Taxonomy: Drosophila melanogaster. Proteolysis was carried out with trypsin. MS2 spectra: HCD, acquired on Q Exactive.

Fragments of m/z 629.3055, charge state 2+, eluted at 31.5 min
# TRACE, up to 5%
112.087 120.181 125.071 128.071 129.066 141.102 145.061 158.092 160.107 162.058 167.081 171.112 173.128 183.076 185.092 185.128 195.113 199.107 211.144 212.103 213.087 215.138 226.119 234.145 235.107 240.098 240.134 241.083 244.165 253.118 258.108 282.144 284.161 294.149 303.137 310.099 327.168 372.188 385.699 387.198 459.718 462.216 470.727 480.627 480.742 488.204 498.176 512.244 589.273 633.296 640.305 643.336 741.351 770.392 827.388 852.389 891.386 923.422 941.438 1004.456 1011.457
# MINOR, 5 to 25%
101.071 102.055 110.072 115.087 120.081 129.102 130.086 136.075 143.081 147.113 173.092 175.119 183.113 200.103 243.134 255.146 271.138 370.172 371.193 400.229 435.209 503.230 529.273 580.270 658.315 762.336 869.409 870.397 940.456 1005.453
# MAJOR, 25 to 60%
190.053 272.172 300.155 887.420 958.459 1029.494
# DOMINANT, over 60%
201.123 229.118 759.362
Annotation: y1 175.12, y2 272.17, y3 400.23, y4 529.27, y5 658.32, y6 759.36, y7 887.42, y8 958.46, y9 1029.49, b2 229.12, b3 300.16, b4 371.19, y1-NH3 158.09, y2-NH3 255.15, y4-NH3 512.24, y5-H2O 640.31, y6-H2O 741.35, y7-H2O 869.41, y7-NH3 870.40, y7-H2O++ 435.21, y8-H2O 940.46, y8-NH3 941.44, y8-H2O++ 470.73, b3-H2O 282.14, a2 201.12, int AA-CO 115.09, int AA 143.08, int LA 185.13, int AQ 200.10, int QP 226.12, int EQ-H2O 240.10, int EQ 258.11, int AAQ 271.14, int AAQT 372.19, Q immonium 101.07, E immonium 102.06, R-NH3 immonium 112.09
ID: DLAAQTEEQPR (99%)
Modifications: none; Theoretical neutral mass: 1256.5997 Da; Cleavages seen: 9 of 10; Precursor neutral mass: 1256.596 Da